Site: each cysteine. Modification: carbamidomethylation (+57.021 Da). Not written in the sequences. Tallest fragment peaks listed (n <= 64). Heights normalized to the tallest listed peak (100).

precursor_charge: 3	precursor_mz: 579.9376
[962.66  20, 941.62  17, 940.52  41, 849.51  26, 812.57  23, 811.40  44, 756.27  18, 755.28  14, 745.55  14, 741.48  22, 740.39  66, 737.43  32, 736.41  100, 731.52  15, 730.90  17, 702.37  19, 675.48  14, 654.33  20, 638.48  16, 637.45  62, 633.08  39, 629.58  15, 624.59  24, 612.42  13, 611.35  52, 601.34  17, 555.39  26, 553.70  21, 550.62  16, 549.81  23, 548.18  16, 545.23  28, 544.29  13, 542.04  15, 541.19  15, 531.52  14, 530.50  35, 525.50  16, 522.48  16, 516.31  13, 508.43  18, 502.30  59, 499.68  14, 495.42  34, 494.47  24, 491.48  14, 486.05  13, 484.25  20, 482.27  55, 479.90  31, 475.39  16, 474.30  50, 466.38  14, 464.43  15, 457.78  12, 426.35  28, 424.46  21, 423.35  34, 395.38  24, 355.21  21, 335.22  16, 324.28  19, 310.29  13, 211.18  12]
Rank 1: VKDMVPQEAEEFCR, high, 99%
Chemical formula: C73H116N20O25S2; Calculated monoisotopic mass: 1736.7862 Da; Share of listed intensity explained: 33%; Protein's organism: Mus musculus; Observed mass: 1736.791 Da; Residues whose order the peaks leave open: V1-M4, V5-Q7, C13-R14
Annotated peaks: b2-NH3 at 211.18; y2 at 335.22; b8++ at 464.43; b4 at 474.30; b4 isotope at 475.39; y3 at 482.27; b5-H2O or b10-H2O++ at 555.39; y4 at 611.35; y4 isotope at 612.42; y10++ at 633.08; b12++ at 702.37; y5 at 740.39; y5 isotope at 741.48; y6 at 811.40; y6 isotope at 812.57; y7 at 940.52; y7 isotope at 941.62

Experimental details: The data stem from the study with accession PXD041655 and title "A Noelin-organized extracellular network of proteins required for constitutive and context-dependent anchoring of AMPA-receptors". The study's record names Mus musculus and Rattus norvegicus. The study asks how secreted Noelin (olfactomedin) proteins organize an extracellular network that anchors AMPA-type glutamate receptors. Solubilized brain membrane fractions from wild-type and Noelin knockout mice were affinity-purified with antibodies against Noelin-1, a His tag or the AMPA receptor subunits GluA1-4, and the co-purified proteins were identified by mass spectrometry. Sample conditions: method: Orbitrap Elite, nanoLC-MS/MS, CID top-10, positive; genotype: Noelin-1 knockout; treatment: affinity purification with anti-Noelin-1 serum. The protease used was trypsin. The fragmentation method was CID. Expect fragment mass errors of up to 0.5 m/z.